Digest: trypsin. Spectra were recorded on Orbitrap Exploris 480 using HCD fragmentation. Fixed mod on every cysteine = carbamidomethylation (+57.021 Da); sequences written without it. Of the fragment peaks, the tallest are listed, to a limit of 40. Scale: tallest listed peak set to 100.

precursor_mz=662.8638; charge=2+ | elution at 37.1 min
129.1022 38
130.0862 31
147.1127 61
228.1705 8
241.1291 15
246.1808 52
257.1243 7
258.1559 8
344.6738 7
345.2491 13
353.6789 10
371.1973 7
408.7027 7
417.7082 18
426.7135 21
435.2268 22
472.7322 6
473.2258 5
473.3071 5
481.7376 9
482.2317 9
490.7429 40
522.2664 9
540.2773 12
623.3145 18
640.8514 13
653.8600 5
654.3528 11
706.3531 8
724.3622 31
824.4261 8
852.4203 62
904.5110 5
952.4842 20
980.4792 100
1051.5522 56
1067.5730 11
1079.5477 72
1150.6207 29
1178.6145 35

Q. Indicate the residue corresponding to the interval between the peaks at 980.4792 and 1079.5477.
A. The two peaks differ by 99.0685; this matches valine (V), residue mass 99.0684.

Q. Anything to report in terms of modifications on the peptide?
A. Modifications to report: none.

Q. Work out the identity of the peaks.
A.
ion	m/z
y1-18	129.10
y1-17	130.09
y1	147.11
y2-18	228.17
b2-17	241.13
y2	246.18
internal QQ	257.12
b2	258.16
y3	345.25
b6-18^2	353.68
b7-18^2	417.71
b7^2	426.71
y4	473.31
b8-18^2	481.74
b8-17^2	482.23
b8^2	490.74
b4	522.27
b9^2	540.28
b5	623.31
p-18^2	653.86
p-17^2	654.35
b6-18	706.35
b6	724.36
a7	824.43
b7	852.42
y8	904.51
a8	952.48
b8	980.48
a9	1051.55
y9	1067.57
b9	1079.55
a10	1150.62
b10	1178.61

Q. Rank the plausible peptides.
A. TRYTTTQQVVK, probability 99%

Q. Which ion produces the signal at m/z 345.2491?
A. At m/z 345.2491: y3, corresponding to the last 3 residues (VVK), charge 1+.

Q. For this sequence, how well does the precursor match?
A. With a calculated m/z of 662.8646, the error comes to -1.2 ppm.